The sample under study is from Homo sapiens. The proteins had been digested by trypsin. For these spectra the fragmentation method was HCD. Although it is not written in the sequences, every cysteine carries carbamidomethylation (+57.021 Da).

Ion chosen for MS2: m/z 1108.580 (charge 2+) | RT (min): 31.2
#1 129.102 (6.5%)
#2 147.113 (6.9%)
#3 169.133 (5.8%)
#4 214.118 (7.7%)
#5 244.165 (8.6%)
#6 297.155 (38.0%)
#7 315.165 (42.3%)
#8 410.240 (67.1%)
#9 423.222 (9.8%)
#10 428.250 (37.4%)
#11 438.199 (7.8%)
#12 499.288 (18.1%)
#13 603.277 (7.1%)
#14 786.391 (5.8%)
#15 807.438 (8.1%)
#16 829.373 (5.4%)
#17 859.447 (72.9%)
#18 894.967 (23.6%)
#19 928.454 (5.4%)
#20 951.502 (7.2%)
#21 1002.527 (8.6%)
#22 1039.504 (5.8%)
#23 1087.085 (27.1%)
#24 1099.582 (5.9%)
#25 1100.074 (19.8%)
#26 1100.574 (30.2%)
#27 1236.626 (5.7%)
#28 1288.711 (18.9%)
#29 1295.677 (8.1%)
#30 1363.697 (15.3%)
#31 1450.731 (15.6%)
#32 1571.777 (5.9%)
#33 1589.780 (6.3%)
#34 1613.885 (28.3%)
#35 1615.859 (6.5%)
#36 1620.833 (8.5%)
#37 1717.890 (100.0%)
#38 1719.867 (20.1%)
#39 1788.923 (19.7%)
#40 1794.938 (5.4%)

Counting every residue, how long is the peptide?
21 residues in total.

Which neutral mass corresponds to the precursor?
Take the m/z, subtract 1.00728, multiply what remains by 2, and you get 2215.145 Da.

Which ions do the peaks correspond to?
147.113,y1
423.222,y3
829.373,y7
1039.504,y9
1363.697,y12
1450.731,y13
1620.833,y15
1717.890,y16
859.447,y16^2
1788.923,y17
894.967,y17^2
951.502,y18^2
214.118,b2
315.165,b3
428.250,b4
499.288,b5
129.102,y1-18
297.155,b3-18
410.240,b4-18
1099.582,precursor-18^2
1100.074,precursor-17^2
1100.574,precursor-17^2 iso1

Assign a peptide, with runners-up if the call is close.
[+43.0058]-GLTLAPGLSPARPLFGSDFEK (0.90)

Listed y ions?
y1, y3, y7, y9, y12, y13, y15, y16, y17 and y18.

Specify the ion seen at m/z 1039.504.
The identity of the m/z 1039.504 peak is y9: the last 9 residues (PLFGSDFEK), charge 1+.